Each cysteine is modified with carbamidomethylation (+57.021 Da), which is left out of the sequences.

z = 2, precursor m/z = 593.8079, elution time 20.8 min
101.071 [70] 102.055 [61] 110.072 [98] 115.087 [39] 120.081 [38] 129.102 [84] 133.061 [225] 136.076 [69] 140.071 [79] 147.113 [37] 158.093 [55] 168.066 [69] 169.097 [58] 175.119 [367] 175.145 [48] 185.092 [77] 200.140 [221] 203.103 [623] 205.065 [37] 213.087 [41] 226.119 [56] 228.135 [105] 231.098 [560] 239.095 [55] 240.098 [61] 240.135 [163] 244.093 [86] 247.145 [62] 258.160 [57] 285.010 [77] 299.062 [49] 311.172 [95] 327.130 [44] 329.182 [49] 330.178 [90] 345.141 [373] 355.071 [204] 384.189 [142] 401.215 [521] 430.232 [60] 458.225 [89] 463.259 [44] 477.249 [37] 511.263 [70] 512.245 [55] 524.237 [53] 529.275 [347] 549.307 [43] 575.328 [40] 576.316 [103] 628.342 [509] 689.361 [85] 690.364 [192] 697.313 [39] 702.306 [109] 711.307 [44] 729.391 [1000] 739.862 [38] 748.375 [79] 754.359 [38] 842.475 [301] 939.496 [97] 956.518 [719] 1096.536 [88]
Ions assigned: 175.119: y1 +R | 401.215: y3 +PE | 529.275: y4 +Q | 628.342: y5 +V | 729.391: y6 +T | 842.475: y7 +L | 956.518: y8 +N | 231.098: b2 +TE | 345.141: b3 +N | 458.225: b4 +L | 158.093: y1-NH3 | 384.189: y3-NH3 | 511.263: y4-H2O | 512.245: y4-NH3 | 939.496: y8-NH3 | 213.087: b2-H2O | 327.130: b3-H2O | 203.103: a2 | 430.232: a4 | 200.140: internal NL-CO | 226.119: internal QP | 228.135: internal NL | 244.093: internal EN | 311.172: internal NLT-H2O | 329.182: internal NLT | 101.071: Q immonium | 102.055: E immonium
Potential peptides:
#1 TENLTVQPER 0.99
Modifications: none; Calculated mass: 1185.5990 Da; Backbone bonds with an ion: 7 of 9; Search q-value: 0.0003; Measured neutral mass: 1185.601 Da; Order not fixed by the main ion series: T1-E2, P8-E9

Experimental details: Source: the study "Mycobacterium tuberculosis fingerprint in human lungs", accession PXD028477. The study covers Homo sapiens and Mycobacterium tuberculosis H37Rv. Sample conditions: material: exhaled breath condensate; extract: total protein, trypsin digest. Proteolysis was carried out with trypsin. The instrument in this experiment was Q Exactive HF-X.